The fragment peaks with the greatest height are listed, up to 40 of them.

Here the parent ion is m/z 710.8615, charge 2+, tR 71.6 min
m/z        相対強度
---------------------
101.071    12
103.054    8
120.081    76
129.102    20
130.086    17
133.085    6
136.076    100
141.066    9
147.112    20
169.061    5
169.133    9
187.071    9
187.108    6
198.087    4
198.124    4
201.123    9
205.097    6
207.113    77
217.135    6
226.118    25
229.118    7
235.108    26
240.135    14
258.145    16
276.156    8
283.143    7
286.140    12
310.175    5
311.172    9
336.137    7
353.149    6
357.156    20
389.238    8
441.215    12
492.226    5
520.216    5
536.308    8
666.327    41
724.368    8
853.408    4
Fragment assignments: {"y1 +K": 147.112, "y2 +Y": 310.175, "y3 +M": 441.215, "y5 +PQ": 666.327, "b2 +AD": 187.071, "b3 +V": 286.140, "y1-H2O": 129.102, "y1-NH3": 130.086, "b2-H2O": 169.061, "a3": 258.145, "int PQM": 357.156, "imm. Q": 101.071, "imm. Y": 136.076}
Proposed sequence: ADVEGGLLPQMYK
Confidence: 0.99
Close rivals: none
Mods: none
Molecular formula: C63H101N15O20S
Error: +1.2 ppm
From protein: Lipoprotein (BG04_1987, A0A0B6ABJ7)
Measured neutral mass: 1419.708 Da
Order not shown by the fragments: A1-D2, E4-L8, P9-Q10
Looks chimeric with: AYFGQEGMFIEK (2+), giving b2 235.108, y2 276.156, y3 389.238, y4 536.308, y6 724.368, y7 853.408

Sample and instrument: The sample originates from Priestia megaterium NBRC 15308 = ATCC 14581. The sample: strain: NBRC 15308 (ATCC 14581). Proteins were proteolysed with trypsin. Source instrument: Q Exactive.